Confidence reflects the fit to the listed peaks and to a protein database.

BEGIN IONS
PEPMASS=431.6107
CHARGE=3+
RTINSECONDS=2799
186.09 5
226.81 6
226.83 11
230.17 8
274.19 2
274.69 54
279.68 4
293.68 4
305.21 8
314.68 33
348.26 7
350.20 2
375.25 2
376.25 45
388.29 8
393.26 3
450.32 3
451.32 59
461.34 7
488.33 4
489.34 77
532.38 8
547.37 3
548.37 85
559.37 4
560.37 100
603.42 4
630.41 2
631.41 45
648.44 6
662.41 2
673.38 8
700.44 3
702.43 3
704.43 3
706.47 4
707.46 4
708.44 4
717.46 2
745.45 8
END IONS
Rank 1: [TMTpro]-ALAANPK[TMTpro] (0.99)
Chemical formula: C46[13C]14H103N11[15N]4O15 | Monoisotopic mass: 1291.8109 Da | Precursor error: -0.5 ppm | Explained intensity: 80% | Backbone bonds with an ion: 6 of 6 | Order not fixed by the main ion series: none
Peak annotations: b3 at 560.37, y2 at 548.37, b2 at 489.34, y1 at 451.32, y2^2 at 274.69, b1 at 376.25, b4 at 631.41, b5 at 745.45, a3 at 532.38, cleaved tag at 305.21, a2 at 461.34, a1 at 348.26, int AN at 186.09, a4 at 603.42, a5 at 717.46, y3 at 662.41

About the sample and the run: Peptides were produced with trypsin as the protease. Instrument: Orbitrap Fusion Lumos.